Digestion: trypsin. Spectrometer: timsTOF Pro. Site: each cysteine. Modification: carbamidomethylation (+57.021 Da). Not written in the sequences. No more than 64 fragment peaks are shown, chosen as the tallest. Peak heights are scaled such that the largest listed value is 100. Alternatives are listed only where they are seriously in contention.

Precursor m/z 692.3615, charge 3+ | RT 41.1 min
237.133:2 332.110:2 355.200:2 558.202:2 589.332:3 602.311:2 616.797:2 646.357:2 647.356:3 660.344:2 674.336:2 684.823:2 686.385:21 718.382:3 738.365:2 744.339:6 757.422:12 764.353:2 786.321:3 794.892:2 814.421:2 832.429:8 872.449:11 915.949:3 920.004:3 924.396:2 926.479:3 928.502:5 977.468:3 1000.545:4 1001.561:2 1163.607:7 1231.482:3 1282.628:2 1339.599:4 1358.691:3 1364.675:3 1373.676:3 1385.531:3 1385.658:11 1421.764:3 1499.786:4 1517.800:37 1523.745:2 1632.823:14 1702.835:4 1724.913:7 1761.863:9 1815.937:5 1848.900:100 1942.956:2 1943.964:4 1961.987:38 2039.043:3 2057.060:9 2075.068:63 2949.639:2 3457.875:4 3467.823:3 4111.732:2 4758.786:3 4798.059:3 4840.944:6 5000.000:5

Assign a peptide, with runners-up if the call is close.
LLSEDPEKYKDAPTEAIR [99%]

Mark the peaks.
589.332 -> y5; 686.385 -> y6 +P; 757.422 -> y7 +A; 872.449 -> y8 +D; 1000.545 -> y9 +K; 1163.607 -> y10 +Y; 646.357 -> y11 2+ +K; 1517.800 -> y13 +PE; 1632.823 -> y14 +D; 1761.863 -> y15 +E; 1848.900 -> y16 +S; 1961.987 -> y17 +L; 1499.786 -> y13-H2O; 915.949 -> y16-H2O 2+; 1943.964 -> y17-H2O; 2075.068 -> precursor; 332.110 -> int(SED); 355.200 -> int(PEK)

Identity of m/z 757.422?
m/z 757.422 is due to y7, that is, the last 7 residues (APTEAIR), charge 1+.

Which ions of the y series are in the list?
y5, y6, y7, y8, y9, y10, y11, y13, y14, y15, y16 and y17.